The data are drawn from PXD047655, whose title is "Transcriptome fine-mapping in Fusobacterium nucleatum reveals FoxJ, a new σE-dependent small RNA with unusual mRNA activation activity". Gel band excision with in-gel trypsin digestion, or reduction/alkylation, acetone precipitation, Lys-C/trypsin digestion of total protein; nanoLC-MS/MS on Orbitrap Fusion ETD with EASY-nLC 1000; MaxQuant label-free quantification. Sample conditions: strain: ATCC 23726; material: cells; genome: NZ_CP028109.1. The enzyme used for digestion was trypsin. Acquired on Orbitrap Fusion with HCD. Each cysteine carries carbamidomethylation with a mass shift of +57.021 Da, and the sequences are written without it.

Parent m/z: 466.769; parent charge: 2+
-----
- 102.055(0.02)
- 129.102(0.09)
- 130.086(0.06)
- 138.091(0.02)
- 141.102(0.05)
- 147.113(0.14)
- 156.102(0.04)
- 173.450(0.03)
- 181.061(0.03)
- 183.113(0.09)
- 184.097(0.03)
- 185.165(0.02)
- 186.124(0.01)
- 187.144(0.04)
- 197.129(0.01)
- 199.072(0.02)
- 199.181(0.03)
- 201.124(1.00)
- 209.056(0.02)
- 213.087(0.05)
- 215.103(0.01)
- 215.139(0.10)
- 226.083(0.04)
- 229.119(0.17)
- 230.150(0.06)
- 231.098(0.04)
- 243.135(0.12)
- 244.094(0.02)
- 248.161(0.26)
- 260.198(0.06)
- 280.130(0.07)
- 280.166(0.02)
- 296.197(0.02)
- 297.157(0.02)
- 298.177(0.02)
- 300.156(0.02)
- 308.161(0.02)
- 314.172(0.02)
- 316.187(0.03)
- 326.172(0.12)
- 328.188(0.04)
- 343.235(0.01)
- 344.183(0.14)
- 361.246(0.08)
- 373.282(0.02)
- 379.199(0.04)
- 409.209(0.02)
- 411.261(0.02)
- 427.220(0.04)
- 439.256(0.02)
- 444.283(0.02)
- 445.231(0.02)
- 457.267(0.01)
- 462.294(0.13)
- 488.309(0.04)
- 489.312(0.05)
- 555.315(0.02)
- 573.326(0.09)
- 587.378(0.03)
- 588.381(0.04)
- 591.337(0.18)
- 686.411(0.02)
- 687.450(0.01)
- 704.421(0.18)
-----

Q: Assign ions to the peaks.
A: a2 201.124 | y2 248.161 | y6 704.421 | y5 591.337 | b2 229.119 | y1 147.113 | internal-IET 344.183 | y4 462.294 | internal-IET-H2O 326.172 | internal-IE 243.135 | internal-TL 215.139 | y1-H2O 129.102 | y5-H2O 573.326 | y3 361.246 | y2-H2O 230.150 | y1-NH3 130.086 | internal-ET-H2O 213.087 | internal-TL-CO 187.144 | internal-ET 231.098 | internal-TLT 316.187 | internal-ETLT 445.231 | internal-TLT-H2O 298.177 | y4-H2O 444.283 | immonium E 102.055 | y6-H2O 686.411 | y3-H2O 343.235 | internal-LIET 457.267 | internal-TL-H2O 197.129

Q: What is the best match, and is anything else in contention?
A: DLIETLTK
Chance of being right: 0.99

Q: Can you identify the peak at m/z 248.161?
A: m/z 248.161: y2, the last 2 residues (TK), charge 1+.

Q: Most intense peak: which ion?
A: The ion a2 gives the peak at m/z 201.124; it corresponds to the first 2 residues (DL), charge 1+, minus CO.

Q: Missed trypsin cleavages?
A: None present.

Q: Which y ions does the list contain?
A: y1, y2, y3, y4, y5 and y6.